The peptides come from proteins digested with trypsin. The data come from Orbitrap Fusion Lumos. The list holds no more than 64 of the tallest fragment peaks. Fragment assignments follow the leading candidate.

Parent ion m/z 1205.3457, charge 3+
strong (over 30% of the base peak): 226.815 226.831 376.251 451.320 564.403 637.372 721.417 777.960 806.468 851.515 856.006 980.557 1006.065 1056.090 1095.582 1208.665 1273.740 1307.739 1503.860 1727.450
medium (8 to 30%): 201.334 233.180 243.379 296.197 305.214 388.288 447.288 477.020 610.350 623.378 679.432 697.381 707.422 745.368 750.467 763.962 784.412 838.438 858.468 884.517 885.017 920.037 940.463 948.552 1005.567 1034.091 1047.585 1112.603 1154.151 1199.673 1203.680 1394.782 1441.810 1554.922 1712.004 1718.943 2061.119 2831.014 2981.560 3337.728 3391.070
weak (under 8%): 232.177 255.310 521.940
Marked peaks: 451.320 [y1 +K[+304.2071]]; 564.403 [y2 +I]; 679.432 [y3 +D]; 750.467 [y4 +A]; 851.515 [y5 +T]; 980.557 [y6 +E]; 1095.582 [y7 +D]; 1208.665 [y8 +I]; 1307.739 [y9 +V]; 1503.860 [y11 +PV]; 1718.943 [y13 +NT]; 376.251 [b1 +[+304.2071]-A]; 447.288 [b2 +A]; 610.350 [b3 +Y]; 697.381 [b4 +S]; 784.412 [b5 +S]; 1273.740 [b7 +GK[+304.2071]]; 637.372 [b7²⁺]; 721.417 [b9²⁺ +PA]; 1554.922 [b10 +I]; 777.960 [b10²⁺]; 806.468 [b11²⁺ +G]; 856.006 [b12²⁺ +V]; 884.517 [b13²⁺ +G]; 920.037 [b14²⁺ +A]; 948.552 [b15²⁺ +G]; 1005.567 [b16²⁺ +N]; 1056.090 [b17²⁺ +T]; 1154.151 [b19²⁺ +PV]; 1203.680 [b20²⁺ +V]; 1047.585 [b17-NH3²⁺]; 1199.673 [p-NH3³⁺]; 296.197 [int. PVV]; 305.214 [tag ion]; 885.017 [b13²⁺ M+1]; 1006.065 [b16²⁺ M+1]
Sequences that fit:
#1 [+304.2071]-AAYSSGK[+304.2071]PAIGVGAGNTPVVIDETADIK[+304.2071] | 99%
Calculated monoisotopic mass: 3613.0185 Da; Precursor error: -0.9 ppm; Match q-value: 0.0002; Precursor neutral mass: 3613.015 Da